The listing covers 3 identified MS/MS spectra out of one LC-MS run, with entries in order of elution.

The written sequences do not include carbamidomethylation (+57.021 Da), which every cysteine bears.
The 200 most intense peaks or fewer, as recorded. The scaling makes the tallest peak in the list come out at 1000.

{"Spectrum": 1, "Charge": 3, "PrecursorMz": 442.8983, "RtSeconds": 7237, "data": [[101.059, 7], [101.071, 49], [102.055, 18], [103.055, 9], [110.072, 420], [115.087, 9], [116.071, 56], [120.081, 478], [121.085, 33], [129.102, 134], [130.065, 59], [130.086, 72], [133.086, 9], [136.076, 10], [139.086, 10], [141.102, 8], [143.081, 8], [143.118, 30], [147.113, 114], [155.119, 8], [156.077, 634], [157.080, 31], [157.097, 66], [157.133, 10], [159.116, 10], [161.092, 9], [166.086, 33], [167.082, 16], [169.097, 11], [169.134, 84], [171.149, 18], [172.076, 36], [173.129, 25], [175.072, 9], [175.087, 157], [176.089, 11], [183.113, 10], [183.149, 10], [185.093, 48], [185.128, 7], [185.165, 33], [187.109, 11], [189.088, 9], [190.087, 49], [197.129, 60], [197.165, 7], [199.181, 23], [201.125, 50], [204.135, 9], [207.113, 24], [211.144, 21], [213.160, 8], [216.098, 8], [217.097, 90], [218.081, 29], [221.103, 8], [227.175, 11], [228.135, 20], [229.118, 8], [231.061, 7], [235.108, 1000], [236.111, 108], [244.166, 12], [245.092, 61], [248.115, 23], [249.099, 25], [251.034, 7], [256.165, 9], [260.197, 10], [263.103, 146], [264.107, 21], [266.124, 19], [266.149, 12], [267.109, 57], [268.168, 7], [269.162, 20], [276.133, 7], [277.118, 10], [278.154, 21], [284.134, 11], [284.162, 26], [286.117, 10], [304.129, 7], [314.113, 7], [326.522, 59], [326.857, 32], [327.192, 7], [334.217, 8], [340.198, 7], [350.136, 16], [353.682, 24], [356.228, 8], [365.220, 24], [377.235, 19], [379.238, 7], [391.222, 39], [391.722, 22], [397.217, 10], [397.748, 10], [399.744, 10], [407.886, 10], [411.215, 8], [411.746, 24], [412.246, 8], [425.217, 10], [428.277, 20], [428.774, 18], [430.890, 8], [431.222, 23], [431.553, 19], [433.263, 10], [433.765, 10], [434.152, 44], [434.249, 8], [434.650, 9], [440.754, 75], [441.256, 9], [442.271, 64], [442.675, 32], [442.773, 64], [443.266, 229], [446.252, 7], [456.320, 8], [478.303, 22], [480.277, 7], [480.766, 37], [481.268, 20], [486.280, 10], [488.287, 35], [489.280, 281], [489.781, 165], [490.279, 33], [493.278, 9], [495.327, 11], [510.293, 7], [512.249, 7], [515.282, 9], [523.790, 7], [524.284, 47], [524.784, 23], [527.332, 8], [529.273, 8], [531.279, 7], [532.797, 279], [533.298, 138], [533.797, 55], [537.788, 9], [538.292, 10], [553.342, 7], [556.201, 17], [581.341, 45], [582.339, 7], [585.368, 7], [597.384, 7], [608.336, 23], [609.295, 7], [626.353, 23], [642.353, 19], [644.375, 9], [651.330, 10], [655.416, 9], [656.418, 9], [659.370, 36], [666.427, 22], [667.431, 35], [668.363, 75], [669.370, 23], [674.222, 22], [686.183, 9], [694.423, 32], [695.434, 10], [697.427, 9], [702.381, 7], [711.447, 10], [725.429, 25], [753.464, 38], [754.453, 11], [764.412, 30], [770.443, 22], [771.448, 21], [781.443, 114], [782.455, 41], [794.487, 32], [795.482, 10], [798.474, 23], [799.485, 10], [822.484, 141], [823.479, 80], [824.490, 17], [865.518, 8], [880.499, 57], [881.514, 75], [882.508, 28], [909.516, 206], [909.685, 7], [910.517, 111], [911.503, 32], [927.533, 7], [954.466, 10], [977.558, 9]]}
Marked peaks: y1 at 156.077 | y2 at 284.134 | y3 at 397.217 | y4 at 512.249 | y6²⁺ at 391.222 | y7 at 880.499 | y7²⁺ at 440.754 | y8 at 977.558 | y8²⁺ at 489.280 | y8³⁺ at 326.522 | y9²⁺ at 532.797 | b2 at 263.103 | b3 at 350.136 | y2-H2O at 266.124 | y2-NH3 at 267.109 | y4-NH3²⁺ at 248.115 | y5-NH3 at 651.330 | y6-NH3 at 764.412 | y8-H2O²⁺ at 480.277 | y8-NH3²⁺ at 480.766 | y9-H2O²⁺ at 523.790 | y9-NH3²⁺ at 524.284 | b2-H2O at 245.092 | a2 at 235.108 | int(SP-CO) at 157.097 | int(SP-H2O) at 167.082 | int(PV-CO) at 169.134 | int(SP) at 185.093 | int(VL-CO) at 185.165 | int(PV) at 197.129 | int(DI-CO) at 201.125 | int(VL) at 213.160 | int(DI) at 229.118 | int(SPV-H2O) at 266.149 | int(SPV) at 284.162 | int(PVLRD) at 581.341 | int(PVLRDI) at 694.423 | Imm-Q at 101.071 | Imm-H at 110.072 | Imm-F at 120.081 | Imm-F 13C at 121.085 | y1 13C at 157.080 | a2 13C at 236.111 | b2 13C at 264.107 | y8³⁺ 13C at 326.857 | y8³⁺ 13C2 at 327.192 | y6²⁺ 13C at 391.722 | y7²⁺ 13C at 441.256 | y8-NH3²⁺ 13C at 481.268 | y8²⁺ 13C at 489.781 | y8²⁺ 13C2 at 490.279 | y9-NH3²⁺ 13C at 524.784 | y9²⁺ 13C at 533.298 | y9²⁺ 13C2 at 533.797 | int(PVLRD) 13C at 582.339
Sequence: DFSPVLRDIQH
Estimated confidence: almost certain

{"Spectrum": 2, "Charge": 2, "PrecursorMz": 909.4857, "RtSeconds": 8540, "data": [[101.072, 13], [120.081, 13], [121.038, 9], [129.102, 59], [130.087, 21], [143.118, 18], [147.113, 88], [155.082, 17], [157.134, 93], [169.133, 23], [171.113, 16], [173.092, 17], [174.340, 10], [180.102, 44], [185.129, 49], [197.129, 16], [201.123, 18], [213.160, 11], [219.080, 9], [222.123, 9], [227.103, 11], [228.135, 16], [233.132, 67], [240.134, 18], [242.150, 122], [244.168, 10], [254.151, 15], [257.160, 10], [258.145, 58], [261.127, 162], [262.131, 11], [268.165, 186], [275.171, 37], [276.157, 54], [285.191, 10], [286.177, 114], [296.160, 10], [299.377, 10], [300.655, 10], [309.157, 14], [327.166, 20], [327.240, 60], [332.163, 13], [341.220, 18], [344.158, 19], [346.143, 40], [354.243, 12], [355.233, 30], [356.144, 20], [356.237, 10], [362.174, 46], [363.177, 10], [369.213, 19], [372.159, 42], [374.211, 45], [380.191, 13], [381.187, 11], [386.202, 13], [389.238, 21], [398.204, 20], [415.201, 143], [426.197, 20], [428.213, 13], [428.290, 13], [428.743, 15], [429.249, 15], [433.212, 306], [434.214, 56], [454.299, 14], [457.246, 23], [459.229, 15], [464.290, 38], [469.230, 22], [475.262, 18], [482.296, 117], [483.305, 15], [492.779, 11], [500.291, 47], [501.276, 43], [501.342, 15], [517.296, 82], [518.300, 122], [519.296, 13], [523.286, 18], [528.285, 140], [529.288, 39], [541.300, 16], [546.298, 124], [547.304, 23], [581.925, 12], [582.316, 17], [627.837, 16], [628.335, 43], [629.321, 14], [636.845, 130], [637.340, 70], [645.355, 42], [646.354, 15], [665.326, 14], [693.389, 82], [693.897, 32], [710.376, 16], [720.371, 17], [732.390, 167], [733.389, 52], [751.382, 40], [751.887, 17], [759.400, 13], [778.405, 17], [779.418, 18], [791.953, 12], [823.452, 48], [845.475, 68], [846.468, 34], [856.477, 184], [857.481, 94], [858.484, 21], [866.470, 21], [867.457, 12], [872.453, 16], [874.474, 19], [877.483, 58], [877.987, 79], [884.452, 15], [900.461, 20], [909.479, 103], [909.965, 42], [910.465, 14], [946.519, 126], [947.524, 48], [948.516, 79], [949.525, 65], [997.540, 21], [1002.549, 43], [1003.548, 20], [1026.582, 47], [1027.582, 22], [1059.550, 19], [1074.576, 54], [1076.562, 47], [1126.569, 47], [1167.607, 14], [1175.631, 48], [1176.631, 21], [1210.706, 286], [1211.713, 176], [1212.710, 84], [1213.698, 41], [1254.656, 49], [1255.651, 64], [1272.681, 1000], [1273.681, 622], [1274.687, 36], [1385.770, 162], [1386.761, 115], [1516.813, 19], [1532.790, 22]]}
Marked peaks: y1 at 147.113 | y2 at 276.157 | y3 at 389.238 | y5 at 517.296 | y6 at 645.355 | y7 at 732.390 | y8 at 845.475 | y9 at 946.519 | y10 at 1074.576 | y11 at 1175.631 | y12 at 1272.681 | y12²⁺ at 636.845 | y13 at 1385.770 | y13²⁺ at 693.389 | y14 at 1532.790 | y15²⁺ at 823.452 | b2 at 173.092 | b3 at 286.177 | b4 at 433.212 | b5 at 546.298 | b8 at 872.453 | y1-H2O at 129.102 | y1-NH3 at 130.087 | y2-H2O at 258.145 | y6-NH3 at 628.335 | y12-H2O at 1254.656 | y12-NH3 at 1255.651 | y12-H2O²⁺ at 627.837 | b2-H2O at 155.082 | b3-H2O at 268.165 | b4-CH4SO at 369.213 | b4-H2O at 415.201 | b5-CH4SO at 482.296 | b5-H2O at 528.285 | a5 at 518.300 | int(AI-CO) at 157.134 | int(AI) at 185.129 | int(IS) at 201.123 | int(LM(+15.99)-CO) at 233.132 | int(GAI) at 242.150 | int(LM(+15.99)) at 261.127 | int(PTQ-H2O) at 309.157 | int(PTQ) at 327.166 | int(SQGA) at 344.158 | int(TLM(+15.99)) at 362.174 | int(LM(+15.99)L) at 374.211 | int(ISQG) at 386.202 | int(PTQT) at 428.213 | int(M(+15.99)LPT) at 459.229 | int(TLM(+15.99)L) at 475.262 | int(PTQTI) at 541.300 | Imm-Q at 101.072 | int(LM(+15.99)) 13C at 262.131 | int(TLM(+15.99)) 13C at 363.177 | b4 13C at 434.214 | b5-H2O 13C at 529.288 | b5 13C at 547.304 | y6 13C at 646.354 | y13²⁺ 13C at 693.897 | y7 13C at 733.389 | y9 13C at 947.524 | y11 13C at 1176.631 | y12 13C at 1273.681 | y12 13C2 at 1274.687
Sequence: ATLM(+15.99)LPTQTISQGAIEK
Estimated confidence: almost certain

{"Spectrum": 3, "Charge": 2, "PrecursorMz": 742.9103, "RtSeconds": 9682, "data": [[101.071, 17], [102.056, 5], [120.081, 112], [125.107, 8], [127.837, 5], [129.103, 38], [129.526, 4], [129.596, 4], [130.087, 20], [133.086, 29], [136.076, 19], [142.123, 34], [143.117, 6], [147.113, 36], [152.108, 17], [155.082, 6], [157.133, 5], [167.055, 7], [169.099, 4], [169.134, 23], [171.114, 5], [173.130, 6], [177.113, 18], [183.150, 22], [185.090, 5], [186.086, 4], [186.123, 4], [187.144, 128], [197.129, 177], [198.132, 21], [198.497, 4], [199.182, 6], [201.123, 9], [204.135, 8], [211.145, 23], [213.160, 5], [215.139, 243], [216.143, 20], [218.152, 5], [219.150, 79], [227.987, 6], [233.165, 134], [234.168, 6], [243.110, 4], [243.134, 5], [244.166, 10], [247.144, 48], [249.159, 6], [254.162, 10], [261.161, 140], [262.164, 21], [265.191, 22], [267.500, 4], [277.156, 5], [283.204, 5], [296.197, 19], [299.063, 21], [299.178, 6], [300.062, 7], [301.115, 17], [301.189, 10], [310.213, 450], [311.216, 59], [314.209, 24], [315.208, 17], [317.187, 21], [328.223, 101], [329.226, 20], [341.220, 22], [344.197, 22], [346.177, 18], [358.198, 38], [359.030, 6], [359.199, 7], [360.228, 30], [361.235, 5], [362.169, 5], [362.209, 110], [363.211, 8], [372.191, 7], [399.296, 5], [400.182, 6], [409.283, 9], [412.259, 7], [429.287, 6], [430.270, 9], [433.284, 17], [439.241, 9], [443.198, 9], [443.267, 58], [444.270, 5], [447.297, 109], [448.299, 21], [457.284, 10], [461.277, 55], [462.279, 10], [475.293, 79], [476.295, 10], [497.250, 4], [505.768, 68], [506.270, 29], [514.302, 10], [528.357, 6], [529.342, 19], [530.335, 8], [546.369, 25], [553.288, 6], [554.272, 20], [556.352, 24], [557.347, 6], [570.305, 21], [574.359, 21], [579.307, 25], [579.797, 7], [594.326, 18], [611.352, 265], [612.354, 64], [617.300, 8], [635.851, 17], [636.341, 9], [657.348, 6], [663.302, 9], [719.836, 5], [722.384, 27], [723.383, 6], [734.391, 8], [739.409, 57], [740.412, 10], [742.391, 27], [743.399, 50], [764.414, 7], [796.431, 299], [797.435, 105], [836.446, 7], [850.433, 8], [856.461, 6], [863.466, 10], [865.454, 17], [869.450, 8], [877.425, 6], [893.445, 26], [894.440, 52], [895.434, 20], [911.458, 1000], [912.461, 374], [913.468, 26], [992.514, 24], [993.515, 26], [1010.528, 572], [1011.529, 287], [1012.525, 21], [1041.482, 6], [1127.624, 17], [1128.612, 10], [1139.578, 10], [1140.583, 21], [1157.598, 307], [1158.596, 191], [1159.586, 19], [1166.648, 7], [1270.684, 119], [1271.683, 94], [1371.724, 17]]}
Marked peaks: y3 at 358.198 | y4 at 514.302 | y5 at 611.352 | y6 at 739.409 | y7 at 796.431 | y8 at 911.458 | y9 at 1010.528 | y9²⁺ at 505.768 | y10 at 1157.598 | y10²⁺ at 579.307 | y11 at 1270.684 | y11²⁺ at 635.851 | y12 at 1371.724 | b2 at 215.139 | b3 at 328.223 | b4 at 475.293 | b5 at 574.359 | b10 at 1127.624 | y2-H2O at 243.134 | y5-NH3 at 594.326 | y6-NH3 at 722.384 | y8-H2O at 893.445 | y8-NH3 at 894.440 | y9-H2O at 992.514 | y9-NH3²⁺ at 497.250 | y10-H2O at 1139.578 | y10-NH3 at 1140.583 | b2-H2O at 197.129 | b3-H2O at 310.213 | b4-H2O at 457.284 | b5-H2O at 556.352 | b8-H2O at 856.461 | a2 at 187.144 | a4 at 447.297 | a5 at 546.369 | parent-NH3²⁺ at 734.391 | int(PL-CO) at 183.150 | int(GQ) at 186.086 | int(PL) at 211.145 | int(FV-CO) at 219.150 | int(LF-CO) at 233.165 | int(FV) at 247.144 | int(PR) at 254.162 | int(LF) at 261.161 | int(N(+0.98)GQ) at 301.115 | int(TLF-H2O) at 344.197 | int(LFV) at 360.228 | int(FVN(+0.98)) at 362.169 | int(TLF) at 362.209 | int(VN(+0.98)GQ) at 400.182 | int(GQPR) at 439.241 | int(TLFV) at 461.277 | Imm-Q at 101.071 | Imm-E at 102.056 | Imm-F at 120.081 | b2-H2O 13C at 198.132 | b2 13C at 216.143 | int(LF-CO) 13C at 234.168 | int(LF) 13C at 262.164 | b3-H2O 13C at 311.216 | b3 13C at 329.226 | y3 13C at 359.199 | int(LFV) 13C at 361.235 | int(TLF) 13C at 363.211 | a4 13C at 448.299 | int(TLFV) 13C at 462.279 | b4 13C at 476.295 | y9²⁺ 13C at 506.270 | y5 13C at 612.354 | y6-NH3 13C at 723.383 | y6 13C at 740.412 | y7 13C at 797.435 | y8 13C at 912.461 | y8 13C2 at 913.468 | y9-H2O 13C at 993.515 | y9 13C at 1011.529 | y9 13C2 at 1012.525 | y10 13C at 1158.596 | y11 13C at 1271.683
Sequence: LTLFVN(+0.98)GQPRPLE
Estimated confidence: almost certain

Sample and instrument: Biological source: Homo sapiens. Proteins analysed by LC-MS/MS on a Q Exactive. Experimental condition: method: Q Exactive, LC-MS/MS. Fragmentation was carried out by HCD.